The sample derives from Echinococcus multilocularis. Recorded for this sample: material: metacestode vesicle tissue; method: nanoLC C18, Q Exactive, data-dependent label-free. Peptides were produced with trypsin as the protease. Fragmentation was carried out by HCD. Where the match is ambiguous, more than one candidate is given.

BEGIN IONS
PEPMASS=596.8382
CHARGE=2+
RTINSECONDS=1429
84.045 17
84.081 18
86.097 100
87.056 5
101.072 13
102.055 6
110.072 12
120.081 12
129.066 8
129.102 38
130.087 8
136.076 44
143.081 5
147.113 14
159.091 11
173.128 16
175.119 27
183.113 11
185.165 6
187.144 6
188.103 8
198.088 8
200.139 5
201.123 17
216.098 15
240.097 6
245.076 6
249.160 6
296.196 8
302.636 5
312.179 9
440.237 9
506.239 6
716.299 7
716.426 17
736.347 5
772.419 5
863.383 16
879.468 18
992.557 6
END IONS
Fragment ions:
175.119,y1
879.468,y7
440.237,y7²⁺
992.557,y8
201.123,b2
183.113,b2-H2O
296.196,b3-H2O
173.128,a2
84.045,E-H2O immonium
84.081,K-NH3 immonium
86.097,L/I immonium
87.056,N immonium
102.055,E immonium
136.076,Y immonium
Best candidate: LSLYGNEIKR, probability 0.90
Modified residues: none | Molecular formula: C53H89N15O16 | Monoisotopic mass: 1191.6612 Da | Mass error: +0.6 ppm | Matched intensity: 54% | Bonds covered: 3 of 9 | From protein: Ran GTPase activating protein 1 (EmuJ_000100600, A0A087VY63) | Measured neutral mass: 1191.662 Da | Order taken from the database: L1-S2, Y4-K9